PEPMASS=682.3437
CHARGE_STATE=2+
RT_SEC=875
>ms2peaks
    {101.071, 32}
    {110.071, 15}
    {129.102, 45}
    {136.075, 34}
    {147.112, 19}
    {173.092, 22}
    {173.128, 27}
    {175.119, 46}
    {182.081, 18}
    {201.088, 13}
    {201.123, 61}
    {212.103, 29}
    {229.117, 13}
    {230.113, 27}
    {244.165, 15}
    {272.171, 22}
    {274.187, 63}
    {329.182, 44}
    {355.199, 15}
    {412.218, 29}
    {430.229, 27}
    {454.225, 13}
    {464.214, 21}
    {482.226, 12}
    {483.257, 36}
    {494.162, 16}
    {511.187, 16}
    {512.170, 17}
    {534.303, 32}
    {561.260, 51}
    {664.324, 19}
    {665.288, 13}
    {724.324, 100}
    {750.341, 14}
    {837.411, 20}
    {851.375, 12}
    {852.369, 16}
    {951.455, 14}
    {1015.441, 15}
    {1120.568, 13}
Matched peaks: 175.119 -> y1+ +R; 274.187 -> y2+ +V; 534.303 -> y4+ +YP; 1120.568 -> y9+; 101.071 -> Imm-Q; 136.075 -> Imm-Y
Suggested sequence: KDLEQTDYPVR
ID confidence: 90%
Mods: none | Calculated mass: 1362.6779 Da | Share of listed intensity explained: 21% | Bonds covered: 4 of 10 | Measured neutral mass: 1362.673 Da
Probably co-isolated: EGGGNNIYGDDVR (2+, m/z 683.31): 561.260 -> y5+; 724.324 -> y6+; 837.411 -> y7+; 951.455 -> y8+

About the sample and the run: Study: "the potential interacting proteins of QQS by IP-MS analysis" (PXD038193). Sample source (organism): Arabidopsis thaliana. Experimental condition: material: anthers; time: flower stage 12-15; genotype: QQS overexpression (35S:QQS-Flag); extract: anti-FLAG immunoprecipitation. Digestion of the proteins employed trypsin. MS2 spectra: HCD, acquired on LTQ.